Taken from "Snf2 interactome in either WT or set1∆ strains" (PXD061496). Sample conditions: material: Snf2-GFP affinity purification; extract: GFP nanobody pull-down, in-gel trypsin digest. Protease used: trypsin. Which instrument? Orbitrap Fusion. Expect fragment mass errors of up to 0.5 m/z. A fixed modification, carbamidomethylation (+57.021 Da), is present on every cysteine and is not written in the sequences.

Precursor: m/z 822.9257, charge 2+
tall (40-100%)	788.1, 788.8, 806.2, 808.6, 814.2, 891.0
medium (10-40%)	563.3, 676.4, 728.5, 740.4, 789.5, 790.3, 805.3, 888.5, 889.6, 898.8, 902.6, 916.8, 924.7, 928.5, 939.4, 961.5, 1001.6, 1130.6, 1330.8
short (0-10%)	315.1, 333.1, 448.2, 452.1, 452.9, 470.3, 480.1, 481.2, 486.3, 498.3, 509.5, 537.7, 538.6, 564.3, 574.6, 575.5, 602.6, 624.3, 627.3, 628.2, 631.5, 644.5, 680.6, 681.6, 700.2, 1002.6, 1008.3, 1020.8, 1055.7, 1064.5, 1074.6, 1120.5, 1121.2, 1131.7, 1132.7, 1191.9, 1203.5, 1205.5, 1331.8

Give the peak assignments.
333.1 = y3, 448.2 = y4, 563.3 = y5, 676.4 = y6, 789.5 = y7, 888.5 = y8, 1001.6 = y9, 1130.6 = y10, 1330.8 = y12, 498.3 = b4-NH3, 627.3 = b5-NH3, 740.4 = b6-NH3, 814.2 = precursor-H2O++, 564.3 = y5 iso1, 1002.6 = y9 iso1, 1131.7 = y10 iso1, 1331.8 = y12 iso1

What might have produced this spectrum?
QWSIEIVLLDDEGK
Certainty: 99%
Close rivals: none found